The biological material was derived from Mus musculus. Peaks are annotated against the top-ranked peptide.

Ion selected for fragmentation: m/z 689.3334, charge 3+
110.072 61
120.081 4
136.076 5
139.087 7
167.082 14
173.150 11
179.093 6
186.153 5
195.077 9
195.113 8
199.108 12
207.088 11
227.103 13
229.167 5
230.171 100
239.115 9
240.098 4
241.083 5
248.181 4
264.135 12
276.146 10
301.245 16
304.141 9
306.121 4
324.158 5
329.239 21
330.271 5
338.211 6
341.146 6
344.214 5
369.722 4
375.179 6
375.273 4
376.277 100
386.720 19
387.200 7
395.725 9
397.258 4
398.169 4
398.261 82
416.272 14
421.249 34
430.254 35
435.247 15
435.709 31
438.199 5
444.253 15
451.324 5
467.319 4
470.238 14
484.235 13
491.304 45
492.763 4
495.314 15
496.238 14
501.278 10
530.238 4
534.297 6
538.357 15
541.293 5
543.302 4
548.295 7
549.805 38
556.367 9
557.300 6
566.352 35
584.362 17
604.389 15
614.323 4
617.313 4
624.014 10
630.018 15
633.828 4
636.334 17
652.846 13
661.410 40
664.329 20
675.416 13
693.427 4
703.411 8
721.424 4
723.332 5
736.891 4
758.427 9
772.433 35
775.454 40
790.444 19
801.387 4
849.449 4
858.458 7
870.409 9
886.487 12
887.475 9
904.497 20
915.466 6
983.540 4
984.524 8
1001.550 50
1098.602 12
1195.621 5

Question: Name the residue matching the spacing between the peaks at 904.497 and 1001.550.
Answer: A residue mass of 97.053, that of proline (P), matches the observed gap of 97.053.

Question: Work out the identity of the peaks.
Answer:
| m/z | ion |
|---|---|
| 376.277 | y1 |
| 491.304 | y2 |
| 604.389 | y3 |
| 661.410 | y4 |
| 775.454 | y5 |
| 904.497 | y6 |
| 1001.550 | y7 |
| 501.278 | y7++ |
| 1098.602 | y8 |
| 549.805 | y8++ |
| 329.239 | b1 |
| 496.238 | b2 |
| 664.329 | b4 |
| 801.387 | b5 |
| 758.427 | y5-NH3 |
| 886.487 | y6-H2O |
| 887.475 | y6-NH3 |
| 983.540 | y7-H2O |
| 984.524 | y7-NH3 |
| 492.763 | y7-NH3++ |
| 541.293 | y8-NH3++ |
| 652.846 | y10-H3PO4++ |
| 736.891 | y12-H3PO4++ |
| 398.261 | b2-H3PO4 |
| 495.314 | b3-H3PO4 |
| 566.352 | b4-H3PO4 |
| 703.411 | b5-H3PO4 |
| 870.409 | b6-H3PO4 |
| 435.709 | b6-H3PO4++ |
| 484.235 | b7-H3PO4++ |
| 301.245 | a1 |
| 636.334 | a4 |
| 195.113 | internal PP |
| 199.108 | internal PE-CO |
| 227.103 | internal PE |
| 324.158 | internal PPE |
| 341.146 | internal PEN |
| 398.169 | internal PENG |
| 438.199 | internal PPEN |
| 110.072 | immonium H |
| 230.171 | intact tag |

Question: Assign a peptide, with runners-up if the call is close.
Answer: {"[+229.1629]-VS[+79.9663]PAHS[+79.9663]PPENGLDK[+229.1629]": 0.99}

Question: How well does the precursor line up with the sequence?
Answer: With a calculated m/z of 689.3302, the error comes to +4.6 ppm.